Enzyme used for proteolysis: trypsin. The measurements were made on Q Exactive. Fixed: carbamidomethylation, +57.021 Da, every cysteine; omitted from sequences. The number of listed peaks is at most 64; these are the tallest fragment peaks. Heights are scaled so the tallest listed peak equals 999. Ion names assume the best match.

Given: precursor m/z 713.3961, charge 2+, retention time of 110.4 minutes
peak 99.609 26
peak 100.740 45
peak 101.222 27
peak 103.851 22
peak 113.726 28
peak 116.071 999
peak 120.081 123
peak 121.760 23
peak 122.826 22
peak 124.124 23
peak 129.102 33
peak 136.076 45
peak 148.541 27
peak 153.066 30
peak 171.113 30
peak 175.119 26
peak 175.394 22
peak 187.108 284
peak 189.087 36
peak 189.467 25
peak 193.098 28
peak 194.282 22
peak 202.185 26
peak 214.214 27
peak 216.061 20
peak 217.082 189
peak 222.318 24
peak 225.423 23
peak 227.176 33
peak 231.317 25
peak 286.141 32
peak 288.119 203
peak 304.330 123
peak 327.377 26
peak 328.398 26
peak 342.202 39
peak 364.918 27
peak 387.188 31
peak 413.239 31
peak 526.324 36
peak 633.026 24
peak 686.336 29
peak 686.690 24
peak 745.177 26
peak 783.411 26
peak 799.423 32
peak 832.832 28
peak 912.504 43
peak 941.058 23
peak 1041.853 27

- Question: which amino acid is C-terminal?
  The residue is proline (P).

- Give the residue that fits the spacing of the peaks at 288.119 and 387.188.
  Peak-to-peak difference 99.069; matches valine (V), residue mass 99.068.

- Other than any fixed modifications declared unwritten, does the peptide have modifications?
  Nope.

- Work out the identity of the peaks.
  116.071 y1 +P | 187.108 y2 +A | 217.082 b2 +SE | 288.119 b3 +A | 387.188 b4 +V | 686.336 b7 +ADL | 799.423 b8 +L | 912.504 b9 +L | 189.087 a2 | 171.113 internal-AV | 227.176 internal-LL | 286.141 internal-VAD | 342.202 internal-DLL | 413.239 internal-ADLL

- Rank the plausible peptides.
  SEAVADLLLLDVAP (99%)